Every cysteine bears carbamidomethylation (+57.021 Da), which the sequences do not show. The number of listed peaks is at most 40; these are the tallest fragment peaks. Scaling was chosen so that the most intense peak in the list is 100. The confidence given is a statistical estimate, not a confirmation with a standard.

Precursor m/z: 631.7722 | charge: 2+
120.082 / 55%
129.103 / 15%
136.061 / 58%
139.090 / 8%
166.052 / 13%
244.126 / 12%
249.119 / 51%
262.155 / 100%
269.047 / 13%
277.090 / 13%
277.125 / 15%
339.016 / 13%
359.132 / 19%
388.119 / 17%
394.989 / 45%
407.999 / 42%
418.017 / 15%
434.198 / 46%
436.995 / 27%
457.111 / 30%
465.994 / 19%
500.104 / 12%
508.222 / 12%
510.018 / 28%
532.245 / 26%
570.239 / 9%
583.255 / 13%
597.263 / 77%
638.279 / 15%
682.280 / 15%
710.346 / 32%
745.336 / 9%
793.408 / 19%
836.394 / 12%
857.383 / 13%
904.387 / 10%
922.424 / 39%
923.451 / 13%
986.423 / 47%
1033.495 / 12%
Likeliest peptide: FEEM[Oxidation]LYGDSR 99%
Calculated mass: 1261.5285 Da
Precursor mass error: +1.1 ppm
Cleavages seen: 6 of 9
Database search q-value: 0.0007
Peak labels: 262.155 (y2), 597.263 (y5), 120.082 (immonium F), 986.423 (y8), 434.198 (y4), 922.424 (y8-CH4SO), 710.346 (y6), 857.383 (y7)

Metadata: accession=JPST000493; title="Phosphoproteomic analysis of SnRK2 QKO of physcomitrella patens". The proteins underwent trypsin digestion. Instrument: TripleTOF 5600.